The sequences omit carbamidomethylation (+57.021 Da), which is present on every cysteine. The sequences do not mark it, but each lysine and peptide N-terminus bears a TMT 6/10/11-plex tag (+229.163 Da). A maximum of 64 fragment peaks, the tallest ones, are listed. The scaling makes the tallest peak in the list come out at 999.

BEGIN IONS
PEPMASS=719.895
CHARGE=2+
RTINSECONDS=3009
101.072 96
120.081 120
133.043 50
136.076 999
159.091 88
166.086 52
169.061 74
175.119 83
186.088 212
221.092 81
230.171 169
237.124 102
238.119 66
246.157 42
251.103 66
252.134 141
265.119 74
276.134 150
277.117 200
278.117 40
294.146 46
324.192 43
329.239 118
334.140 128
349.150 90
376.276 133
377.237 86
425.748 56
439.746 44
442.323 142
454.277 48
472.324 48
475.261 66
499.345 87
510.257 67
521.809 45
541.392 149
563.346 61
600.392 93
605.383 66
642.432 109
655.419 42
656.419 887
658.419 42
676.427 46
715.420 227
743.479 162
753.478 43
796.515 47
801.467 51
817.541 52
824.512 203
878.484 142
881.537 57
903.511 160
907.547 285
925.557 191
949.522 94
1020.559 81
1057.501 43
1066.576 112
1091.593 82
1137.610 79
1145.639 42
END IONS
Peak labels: 101.07 immonium Q; 120.08 immonium F; 136.08 immonium Y; 166.09 y1+; 186.09 internal GQ; 221.09 internal YG; 230.17 cleaved tag; 237.12 internal TY-CO; 265.12 internal TY; 276.13 y2-H2O+; 277.12 y2-NH3+; 294.15 y2+; 329.24 b1+; 334.14 y3-NH3+; 349.15 internal YGQ; 442.32 b2+; 541.39 b3+; 656.42 b4+; 753.48 b5+; 796.52 a6+; 824.51 b6+; 907.55 b7-H2O+; 925.56 b7+; 1145.64 b9+
Ranked matches:
  VLVDPATYGQF [0.99]
Monoisotopic mass: 1437.7707 Da
Share of listed intensity explained: 59%
Backbone bonds with an ion: 9 of 10
Source protein: Gelsolin (Gsn, Q68FP1)
Protein positions: 456-466
Peptide ends: one end was not made by the enzyme
Order taken from the database: Y8-G9

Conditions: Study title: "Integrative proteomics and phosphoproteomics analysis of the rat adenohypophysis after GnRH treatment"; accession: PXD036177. Sample origin: Rattus norvegicus. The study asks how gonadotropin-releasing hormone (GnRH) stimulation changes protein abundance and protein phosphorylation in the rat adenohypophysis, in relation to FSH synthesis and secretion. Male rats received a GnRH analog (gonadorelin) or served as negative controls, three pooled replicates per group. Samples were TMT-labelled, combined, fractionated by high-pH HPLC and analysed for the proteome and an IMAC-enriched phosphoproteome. Experimental condition: material: adenohypophysis; multiplexed conditions: negative control and GnRH (gonadorelin) treated. The peptides result from digestion with trypsin. Peptides were fragmented with HCD and the spectra were recorded on Q Exactive HF.